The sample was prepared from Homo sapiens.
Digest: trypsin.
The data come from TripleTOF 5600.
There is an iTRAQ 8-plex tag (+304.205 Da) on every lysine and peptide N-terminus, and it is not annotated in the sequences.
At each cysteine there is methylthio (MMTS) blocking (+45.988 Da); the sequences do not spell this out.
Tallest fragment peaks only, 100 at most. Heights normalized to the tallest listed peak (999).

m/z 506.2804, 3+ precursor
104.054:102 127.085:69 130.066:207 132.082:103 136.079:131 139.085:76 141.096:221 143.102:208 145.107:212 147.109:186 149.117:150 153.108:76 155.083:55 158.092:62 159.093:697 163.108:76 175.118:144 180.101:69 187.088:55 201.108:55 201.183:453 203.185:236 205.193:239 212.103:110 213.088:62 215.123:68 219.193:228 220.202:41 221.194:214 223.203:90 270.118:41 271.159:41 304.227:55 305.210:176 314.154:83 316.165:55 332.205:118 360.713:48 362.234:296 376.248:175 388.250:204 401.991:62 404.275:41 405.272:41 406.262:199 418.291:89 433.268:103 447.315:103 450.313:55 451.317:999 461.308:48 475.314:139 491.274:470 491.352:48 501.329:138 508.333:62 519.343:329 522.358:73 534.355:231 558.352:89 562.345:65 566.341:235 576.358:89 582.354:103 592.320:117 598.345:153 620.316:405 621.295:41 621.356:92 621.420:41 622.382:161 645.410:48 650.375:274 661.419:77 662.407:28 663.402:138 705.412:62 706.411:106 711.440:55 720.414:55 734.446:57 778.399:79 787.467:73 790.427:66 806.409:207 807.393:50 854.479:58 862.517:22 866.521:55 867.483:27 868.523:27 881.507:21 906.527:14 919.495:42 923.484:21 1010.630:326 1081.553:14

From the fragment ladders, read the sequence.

For precursor m/z 506.2804 and charge 3+: neutral mass 1515.819 Da.

The y series goes from the C-terminus, and its starting value is water plus a proton (19.018):
y1 451.317: +432.299 = K(+304.21)
y2 598.345: +147.028 = M(+15.99)
y3 711.440: +113.095 = L/I
Mass difference, last y ion to MH+: 805.39 = an unassigned stretch

b ions: N-terminus first, starting mass one proton (1.007):
b1 376.248: +375.241 = A with the terminal +304.21
b2 491.274: +115.026 = D
b3 620.316: +129.042 = E
b4 806.409: +186.093 = W
b5 919.495: +113.086 = L/I
From the final b ion to the whole peptide (MH+ minus water): 579.32 = possibly K(+304.21) + M(+15.99) (order not shown)

Matched peptide: ADEWLM(ox)K. Calculated mass: 1515.822 Da. The masses do not tell L from I, so that choice is not read from the ladders.

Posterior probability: 99%
Fragment annotation: {"M immonium": 104.054, "W immonium": 159.093, "intact tag": 305.210, "b1": 376.248, "y1": 451.317, "b2": 491.274, "y2-64": 534.355, "a3": 592.320, "y2": 598.345, "b3": 620.316, "y3": 711.440, "a4": 778.399, "b4": 806.409, "b5": 919.495}